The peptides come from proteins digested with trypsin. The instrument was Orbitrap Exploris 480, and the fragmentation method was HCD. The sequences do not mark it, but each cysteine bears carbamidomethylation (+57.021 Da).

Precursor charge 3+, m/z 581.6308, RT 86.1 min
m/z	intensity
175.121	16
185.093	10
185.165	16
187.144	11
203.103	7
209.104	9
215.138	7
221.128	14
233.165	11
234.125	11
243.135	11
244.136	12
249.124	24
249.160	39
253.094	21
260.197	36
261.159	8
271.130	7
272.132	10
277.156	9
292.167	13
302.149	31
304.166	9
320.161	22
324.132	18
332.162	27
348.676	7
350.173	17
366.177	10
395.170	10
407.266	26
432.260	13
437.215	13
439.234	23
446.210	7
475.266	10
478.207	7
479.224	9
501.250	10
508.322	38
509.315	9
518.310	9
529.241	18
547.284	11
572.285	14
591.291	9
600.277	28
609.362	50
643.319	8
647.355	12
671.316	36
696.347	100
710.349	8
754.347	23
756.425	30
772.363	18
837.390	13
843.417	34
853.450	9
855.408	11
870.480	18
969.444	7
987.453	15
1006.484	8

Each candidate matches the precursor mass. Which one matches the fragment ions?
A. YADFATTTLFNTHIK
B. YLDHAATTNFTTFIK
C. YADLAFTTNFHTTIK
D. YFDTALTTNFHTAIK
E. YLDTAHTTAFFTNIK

The answer is B, YLDHAATTNFTTFIK.

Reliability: 99%
Peak identities: y5 = 609.36 | a2 = 249.16 | y2 = 260.20 | b6 = 671.32 | y6 = 756.43 | b5 = 600.28 | int. FTT-H2O = 332.16 | y3 = 407.27 | b7-H2O = 754.35 | b7 = 772.36 | y7 = 870.48 | int. DHA = 324.13 | b4 = 529.24 | int. FTT = 350.17 | b9 = 987.45 | a5 = 572.29 | b8++ = 437.22 | b8-H2O = 855.41 | int. LDH = 366.18 | int. DHAA = 395.17 | a4 = 501.25 | b2 = 277.16 | y7-NH3 = 853.45 | a6 = 643.32 | b9-H2O = 969.44